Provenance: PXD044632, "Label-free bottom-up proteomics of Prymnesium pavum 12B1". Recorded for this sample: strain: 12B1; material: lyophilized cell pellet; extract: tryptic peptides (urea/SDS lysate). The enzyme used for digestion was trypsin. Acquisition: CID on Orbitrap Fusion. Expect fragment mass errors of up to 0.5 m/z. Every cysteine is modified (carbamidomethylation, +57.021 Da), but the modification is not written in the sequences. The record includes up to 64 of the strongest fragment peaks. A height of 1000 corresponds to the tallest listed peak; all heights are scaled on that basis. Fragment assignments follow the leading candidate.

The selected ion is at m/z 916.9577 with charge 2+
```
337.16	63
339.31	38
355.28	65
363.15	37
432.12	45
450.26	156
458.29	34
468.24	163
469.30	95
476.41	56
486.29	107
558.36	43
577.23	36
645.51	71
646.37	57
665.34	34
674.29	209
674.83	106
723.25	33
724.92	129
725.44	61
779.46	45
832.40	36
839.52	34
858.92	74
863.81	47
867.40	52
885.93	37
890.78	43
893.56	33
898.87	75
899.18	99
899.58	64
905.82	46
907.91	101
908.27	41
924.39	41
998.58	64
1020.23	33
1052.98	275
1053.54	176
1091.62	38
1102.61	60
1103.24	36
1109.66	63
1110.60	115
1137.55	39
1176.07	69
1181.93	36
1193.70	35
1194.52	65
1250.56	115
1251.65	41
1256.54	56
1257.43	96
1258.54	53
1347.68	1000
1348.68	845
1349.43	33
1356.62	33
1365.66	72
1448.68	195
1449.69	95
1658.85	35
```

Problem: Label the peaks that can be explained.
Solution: 432.12 y3, 924.39 y7, 1193.70 y10, 1250.56 y11, 1347.68 y12, 674.29 y12^2, 1448.68 y13, 724.92 y13^2, 486.29 b5, 1658.85 b16, 468.24 b5-18, 458.29 a5, 907.91 p-18^2, 1251.65 y11 13C, 1348.68 y12 13C, 1449.69 y13 13C

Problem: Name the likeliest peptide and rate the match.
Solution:
1. IGTITPGPGDYDLTAWR	99%

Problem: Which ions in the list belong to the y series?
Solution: y3, y7, y10, y11, y12 and y13.

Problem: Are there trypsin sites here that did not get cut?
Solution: None were missed.